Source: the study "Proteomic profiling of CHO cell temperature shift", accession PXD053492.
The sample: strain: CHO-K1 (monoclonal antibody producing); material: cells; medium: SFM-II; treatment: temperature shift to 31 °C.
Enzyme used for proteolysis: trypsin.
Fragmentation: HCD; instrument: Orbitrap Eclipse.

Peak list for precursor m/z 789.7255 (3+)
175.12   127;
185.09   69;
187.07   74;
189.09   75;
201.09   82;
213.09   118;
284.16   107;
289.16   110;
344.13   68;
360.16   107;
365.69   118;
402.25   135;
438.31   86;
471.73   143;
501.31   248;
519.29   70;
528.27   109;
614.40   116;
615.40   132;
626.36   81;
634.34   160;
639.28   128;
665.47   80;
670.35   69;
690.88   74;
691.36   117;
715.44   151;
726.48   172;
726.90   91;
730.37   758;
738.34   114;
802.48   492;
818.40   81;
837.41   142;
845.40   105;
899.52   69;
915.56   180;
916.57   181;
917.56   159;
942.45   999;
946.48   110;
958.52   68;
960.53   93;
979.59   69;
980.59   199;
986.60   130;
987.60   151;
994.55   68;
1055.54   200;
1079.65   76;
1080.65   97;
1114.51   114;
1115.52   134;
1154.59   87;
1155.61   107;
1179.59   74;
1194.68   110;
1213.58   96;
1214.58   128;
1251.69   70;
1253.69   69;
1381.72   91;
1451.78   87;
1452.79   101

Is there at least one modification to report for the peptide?
The answer is no.

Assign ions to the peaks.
[(942.45, "y8"), (730.37, "y6"), (1055.54, "y9"), (471.73, "y8²⁺"), (1115.52, "b10 isotope"), (1214.58, "b11 isotope"), (639.28, "PPWEE internal"), (175.12, "y1"), (365.69, "y6²⁺"), (1114.51, "b10"), (738.34, "PPWEEV internal"), (946.48, "y16²⁺"), (528.27, "y9²⁺"), (284.16, "b3-H2O"), (845.40, "y7"), (1213.58, "b11"), (1154.59, "y10"), (189.09, "b2"), (1253.69, "y11"), (670.35, "b7")]

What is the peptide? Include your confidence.
TSLSSPPWEEVVLPDPVEETR
Chance of being right: 99%
Apparently also in the isolation window: KPLVIIAEDVDGEALSTLVLNR [z=3] - y2 289.16, y3 402.25, b4 438.31, y4 501.31, y5 614.40, y6 715.44, y7 802.48, y8 915.56, b9 979.59, y9 986.60